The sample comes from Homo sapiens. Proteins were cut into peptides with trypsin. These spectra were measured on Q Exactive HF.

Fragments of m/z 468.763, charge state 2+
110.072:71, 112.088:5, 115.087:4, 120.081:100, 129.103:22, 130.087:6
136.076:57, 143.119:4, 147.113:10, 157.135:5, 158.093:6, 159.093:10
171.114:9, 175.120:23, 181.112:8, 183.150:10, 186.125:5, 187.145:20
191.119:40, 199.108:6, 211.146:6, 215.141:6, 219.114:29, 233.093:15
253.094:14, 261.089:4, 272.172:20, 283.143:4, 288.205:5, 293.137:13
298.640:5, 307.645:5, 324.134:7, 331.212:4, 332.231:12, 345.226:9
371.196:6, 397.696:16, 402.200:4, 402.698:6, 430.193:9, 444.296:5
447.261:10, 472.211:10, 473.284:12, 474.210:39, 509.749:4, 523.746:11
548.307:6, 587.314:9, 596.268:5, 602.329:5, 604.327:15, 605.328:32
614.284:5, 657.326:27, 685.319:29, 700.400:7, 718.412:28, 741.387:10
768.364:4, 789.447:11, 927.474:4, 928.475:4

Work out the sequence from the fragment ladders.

At charge 2+, a precursor m/z of 468.763 gives a neutral mass of 935.511 Da.

y ions read from the C-terminal end; the starting point is water plus a proton (19.018):
y1 147.113: +128.095 = K
y3 332.231: +185.118 = maybe G + K; order not shown
y4 447.261: +115.030 = D
y5 548.307: +101.046 = T
y6 605.328: +57.021 = G
y7 718.412: +113.084 = L/I
y8 789.447: +71.035 = A
Last y ion to MH+: 147.07 = F

Result: FALGTD[185.118 Da]K, incomplete where a mass is shown. Any L could be I.

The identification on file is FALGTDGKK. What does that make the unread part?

185.118 Da is GK, whose residues add up to 185.116.
The whole peptide comes to 935.508 Da, against 935.511 measured.

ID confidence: secure, 99%
Peaks accounted for: 120.081 = immonium F, 129.103 = y1-H2O, 130.087 = y1-NH3, 147.113 = y1, 191.119 = a2, 219.114 = b2, 332.231 = y3, 402.200 = internal-TDGK, 447.261 = y4, 548.307 = y5, 587.314 = y6-H2O, 605.328 = y6, 700.400 = y7-H2O, 718.412 = y7, 789.447 = y8